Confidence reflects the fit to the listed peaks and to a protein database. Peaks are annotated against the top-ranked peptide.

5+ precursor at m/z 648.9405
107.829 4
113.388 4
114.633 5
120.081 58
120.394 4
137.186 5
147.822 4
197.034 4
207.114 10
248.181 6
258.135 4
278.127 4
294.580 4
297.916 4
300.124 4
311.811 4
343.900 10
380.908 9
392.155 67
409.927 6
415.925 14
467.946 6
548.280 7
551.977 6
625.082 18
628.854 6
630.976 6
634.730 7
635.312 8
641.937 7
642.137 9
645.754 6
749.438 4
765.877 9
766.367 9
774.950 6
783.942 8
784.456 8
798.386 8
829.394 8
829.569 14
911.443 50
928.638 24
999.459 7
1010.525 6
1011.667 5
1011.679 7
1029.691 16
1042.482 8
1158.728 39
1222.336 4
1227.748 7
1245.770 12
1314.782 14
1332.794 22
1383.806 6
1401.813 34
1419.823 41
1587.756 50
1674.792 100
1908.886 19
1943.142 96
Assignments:
548.28	y4
635.31	y5
798.39	y6
1010.53	y8
765.88	y13²⁺
1587.76	y14
1674.79	y15
911.44	y16²⁺
1908.89	y17
829.57	b3
928.64	b4
1029.69	b5
343.90	b5³⁺
1158.73	b6
1245.77	b7
415.93	b7³⁺
1332.79	b8
1419.82	b9
783.94	b10²⁺
551.98	b11³⁺
829.39	y15-NH3²⁺
1011.67	b5-H2O
1227.75	b7-H2O
1314.78	b8-H2O
1401.81	b9-H2O
774.95	b10-H2O²⁺
120.08	imm(F)
Leading candidate: K[TMT6plex]K[TMT6plex]NVTESSSFSGGDNPHVLYSPEFR [98%]
Modifications: a TMT 6/10/11-plex tag on K1 and a TMT 6/10/11-plex tag on K2
Share of listed intensity explained: 62%
Bond coverage: 14 of 24
Organism: Mus musculus

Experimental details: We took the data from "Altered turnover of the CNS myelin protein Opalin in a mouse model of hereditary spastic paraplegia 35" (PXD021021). The sample analysed here came from Mus musculus. Sample details: material: brain myelin; mixed conditions: wild type and FA2H knockout at 6, 13 and 17 months. Protein digestion was performed with trypsin. Tandem mass spectra were obtained on LTQ Orbitrap Velos. Multiply charged fragments may be listed at their singly charged m/z, since the data were charge-deconvoluted.